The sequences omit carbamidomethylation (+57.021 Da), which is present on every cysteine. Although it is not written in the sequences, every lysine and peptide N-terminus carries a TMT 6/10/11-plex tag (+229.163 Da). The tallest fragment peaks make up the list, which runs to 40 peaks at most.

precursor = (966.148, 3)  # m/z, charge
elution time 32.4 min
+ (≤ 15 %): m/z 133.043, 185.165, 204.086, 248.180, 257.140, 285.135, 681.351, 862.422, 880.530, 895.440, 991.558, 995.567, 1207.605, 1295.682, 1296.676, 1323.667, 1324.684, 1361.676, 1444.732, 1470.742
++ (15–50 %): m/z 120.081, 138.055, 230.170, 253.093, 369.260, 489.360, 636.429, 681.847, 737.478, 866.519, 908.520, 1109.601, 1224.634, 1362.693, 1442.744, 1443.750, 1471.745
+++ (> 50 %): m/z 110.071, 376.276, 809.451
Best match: RPEVDVMCTAFHDNEETFLK [90%]
Molecular formula: C121[13C]8H200N30[15N]2O39S2
Explained intensity: 58%
Bonds covered: 9 of 19
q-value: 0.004
Source protein: Albumin (ALB, P02768)
Organism: Homo sapiens
Precursor neutral mass: 2895.422 Da
Specificity: one end was not made by the enzyme
Order not fixed by the main ion series: R1-F11
Matched peaks:
- 110.071: immonium H
- 120.081: immonium F
- 133.043: immonium C(cam)
- 230.170: whole tag
- 253.093: int. HD
- 257.140: int. FH-CO
- 285.135: int. FH
- 376.276: y1
- 489.360: y2
- 636.429: y3
- 681.351: y9(2+)
- 681.847: y9(2+) isotope
- 737.478: y4
- 866.519: y5
- 995.567: y6
- 1109.601: y7
- 1207.605: y8-NH3
- 1224.634: y8

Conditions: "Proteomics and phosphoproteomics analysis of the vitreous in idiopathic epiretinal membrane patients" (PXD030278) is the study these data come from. In terms of species, the sample is from Homo sapiens. The proteins had been digested by trypsin. The fragmentation method was HCD, and the measurements were made on Orbitrap Exploris 480.